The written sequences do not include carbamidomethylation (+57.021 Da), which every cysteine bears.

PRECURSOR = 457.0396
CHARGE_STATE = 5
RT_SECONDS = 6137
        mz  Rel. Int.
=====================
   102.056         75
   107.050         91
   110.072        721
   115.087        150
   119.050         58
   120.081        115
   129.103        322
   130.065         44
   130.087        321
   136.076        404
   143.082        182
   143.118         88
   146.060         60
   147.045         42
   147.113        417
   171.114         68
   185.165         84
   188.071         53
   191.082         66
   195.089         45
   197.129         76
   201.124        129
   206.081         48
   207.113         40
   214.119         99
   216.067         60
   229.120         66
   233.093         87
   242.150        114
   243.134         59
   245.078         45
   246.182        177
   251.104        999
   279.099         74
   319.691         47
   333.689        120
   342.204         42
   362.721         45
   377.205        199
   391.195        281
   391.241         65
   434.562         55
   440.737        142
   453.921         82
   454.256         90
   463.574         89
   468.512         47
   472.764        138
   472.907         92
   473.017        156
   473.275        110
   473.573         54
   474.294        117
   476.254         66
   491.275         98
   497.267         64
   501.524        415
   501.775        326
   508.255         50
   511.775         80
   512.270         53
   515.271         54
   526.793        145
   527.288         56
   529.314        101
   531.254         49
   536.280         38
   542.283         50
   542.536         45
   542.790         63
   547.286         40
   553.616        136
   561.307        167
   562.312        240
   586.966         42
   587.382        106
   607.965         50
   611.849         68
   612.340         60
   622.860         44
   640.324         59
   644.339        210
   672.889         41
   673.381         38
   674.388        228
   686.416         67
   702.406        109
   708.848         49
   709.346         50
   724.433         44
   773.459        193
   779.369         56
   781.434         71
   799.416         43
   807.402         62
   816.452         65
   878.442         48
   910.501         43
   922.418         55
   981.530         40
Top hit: DYDSRTALHVAAAEGHIEVVK (prob. 0.99)
Elemental formula: C99H157N29O33
Calculated mass: 2280.1499 Da
Error: +5.1 ppm
Intensity explained: 43%
From protein: Glutaminase liver isoform, mitochondrial (GLS2, Q9UI32)
Protein positions: 516-536
Neutral mass: 2280.162 Da
Fragment ions: 251.104 a2; 110.072 H immonium; 147.113 y1; 136.076 Y immonium; 129.103 y1-H2O; 130.087 y1-NH3; 562.312 y11^2; 246.182 y2; 526.793 y10^2; 474.294 y4; 242.150 y6^3; 587.382 y5; 214.119 int. AAA; 491.275 y9^2; 454.256 y13^3+i; 453.921 y13^3; 102.056 E immonium; 279.099 b2; 611.849 y12^2; 779.369 b15^2; 922.418 b8; 362.721 y6^2; 724.433 y6; 910.501 y8; 342.204 int. IEV; 981.530 y9

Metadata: The sample was prepared from Homo sapiens. Sample details: method: Q Exactive, LC-MS/MS. Protease used: trypsin. How were the ions fragmented? By HCD.